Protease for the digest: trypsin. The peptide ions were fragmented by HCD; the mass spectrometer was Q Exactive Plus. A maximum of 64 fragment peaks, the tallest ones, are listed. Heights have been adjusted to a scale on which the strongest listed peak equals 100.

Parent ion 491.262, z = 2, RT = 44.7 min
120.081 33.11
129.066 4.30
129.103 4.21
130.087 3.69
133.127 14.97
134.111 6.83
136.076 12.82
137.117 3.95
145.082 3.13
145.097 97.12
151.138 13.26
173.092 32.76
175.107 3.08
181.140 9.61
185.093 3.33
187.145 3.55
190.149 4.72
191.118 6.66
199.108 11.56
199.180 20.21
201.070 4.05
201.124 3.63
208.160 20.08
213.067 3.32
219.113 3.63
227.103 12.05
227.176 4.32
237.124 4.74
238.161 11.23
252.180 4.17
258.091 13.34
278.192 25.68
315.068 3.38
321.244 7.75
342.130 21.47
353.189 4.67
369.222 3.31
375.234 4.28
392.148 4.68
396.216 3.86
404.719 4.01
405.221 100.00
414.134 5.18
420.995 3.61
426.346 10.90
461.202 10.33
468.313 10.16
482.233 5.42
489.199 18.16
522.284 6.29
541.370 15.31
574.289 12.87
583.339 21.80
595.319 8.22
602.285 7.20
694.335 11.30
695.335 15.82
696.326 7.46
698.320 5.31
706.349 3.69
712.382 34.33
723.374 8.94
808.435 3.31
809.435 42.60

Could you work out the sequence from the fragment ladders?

For the precursor at m/z 491.262 in charge state 2+, the neutral mass is 980.509 Da.

Reading from the C-terminal end, the y series starts at water plus a proton (19.018):
y1 151.138: +132.120 = K(+4.03)
y2 208.160: +57.022 = G
y3 321.244: +113.084 = L/I
y4 468.313: +147.069 = F
y5 583.339: +115.026 = D
y6 712.382: +129.043 = E
y7 809.435: +97.053 = P
From the last y ion up to MH+: 172.08 = possibly A + T (order not shown)

Sequence with mass gaps: <172.08>PEDFLGK[Label:2H(4)]. Any L could be I.

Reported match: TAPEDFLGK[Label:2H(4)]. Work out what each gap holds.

TA weighs 172.085, for the gap of 172.08.
Peptide mass: 980.512 Da (calculated).

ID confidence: 0.99
Assignments:
m/z 151.138: y1
m/z 208.160: y2
m/z 321.244: y3
m/z 468.313: y4
m/z 583.339: y5
m/z 712.382: y6
m/z 809.435: y7
m/z 405.221: y7^2+
m/z 173.092: b2
m/z 133.127: y1-H2O
m/z 134.111: y1-NH3
m/z 190.149: y2-H2O
m/z 396.216: y7-H2O^2+
m/z 145.097: a2
m/z 199.108: internal-PE-CO
m/z 227.103: internal-PE
m/z 342.130: internal-PED
m/z 392.148: internal-EDF
m/z 489.199: internal-PEDF
m/z 602.285: internal-PEDFL
m/z 120.081: imm(F)